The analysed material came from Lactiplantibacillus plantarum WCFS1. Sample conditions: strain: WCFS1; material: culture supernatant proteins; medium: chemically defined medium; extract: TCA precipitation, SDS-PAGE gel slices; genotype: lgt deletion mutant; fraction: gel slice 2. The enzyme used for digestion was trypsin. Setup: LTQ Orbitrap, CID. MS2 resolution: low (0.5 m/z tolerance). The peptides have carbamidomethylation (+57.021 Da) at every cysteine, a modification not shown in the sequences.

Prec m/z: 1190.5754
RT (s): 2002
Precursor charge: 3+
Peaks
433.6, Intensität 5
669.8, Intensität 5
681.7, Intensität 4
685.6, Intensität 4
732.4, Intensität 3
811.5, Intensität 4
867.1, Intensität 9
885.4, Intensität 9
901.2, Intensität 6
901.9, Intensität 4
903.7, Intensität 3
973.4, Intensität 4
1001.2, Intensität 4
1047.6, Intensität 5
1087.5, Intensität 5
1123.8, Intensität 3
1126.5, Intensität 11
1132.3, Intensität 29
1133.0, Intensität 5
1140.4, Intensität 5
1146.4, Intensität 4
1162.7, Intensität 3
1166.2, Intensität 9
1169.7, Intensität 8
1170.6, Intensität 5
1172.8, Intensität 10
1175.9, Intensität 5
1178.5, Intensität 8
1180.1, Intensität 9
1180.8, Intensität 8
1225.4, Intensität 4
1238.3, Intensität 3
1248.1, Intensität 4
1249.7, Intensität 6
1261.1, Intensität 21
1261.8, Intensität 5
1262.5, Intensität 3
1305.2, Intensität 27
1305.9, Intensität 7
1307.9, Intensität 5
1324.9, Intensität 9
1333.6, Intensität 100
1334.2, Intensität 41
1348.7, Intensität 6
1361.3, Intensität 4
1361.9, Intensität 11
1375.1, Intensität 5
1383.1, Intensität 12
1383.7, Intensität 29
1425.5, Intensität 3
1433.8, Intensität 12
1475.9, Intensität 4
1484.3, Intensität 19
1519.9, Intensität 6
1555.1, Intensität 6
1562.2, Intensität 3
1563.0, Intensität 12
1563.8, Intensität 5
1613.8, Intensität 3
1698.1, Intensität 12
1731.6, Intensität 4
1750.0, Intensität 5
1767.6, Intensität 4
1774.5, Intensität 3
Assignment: SSPATSATTVGSYNAGDTVYYNGKVTTN[Deamidated]GQTWLR isolated at M+1
Confidence: 0.60
Competing matches: SSPATSATTVGSYNAGDTVYYN[Deamidated]GKVTTNGQTWLR isolated at M+1, probability 0.30
Taxon: Lactiplantibacillus plantarum
Marked peaks (top candidate):
1361.9,y(12)
1087.5,y(19)²⁺
1180.1,y(21)²⁺
1261.8,y(22)²⁺
1305.2,y(23)²⁺
1333.6,y(24)²⁺
1383.1,y(25)²⁺
1484.3,y(27)²⁺
1519.9,y(28)²⁺
1563.0,y(29)²⁺
1613.8,y(30)²⁺
1132.3,y(32)³⁺
1767.6,b(19)
1133.0,b(23)²⁺
885.4,b(10)-H2O
1324.9,y(24)-H2O²⁺ or b(14)
1433.8,y(26)²⁺ or b(29)²⁺
1698.1,y(32)²⁺ or b(33)²⁺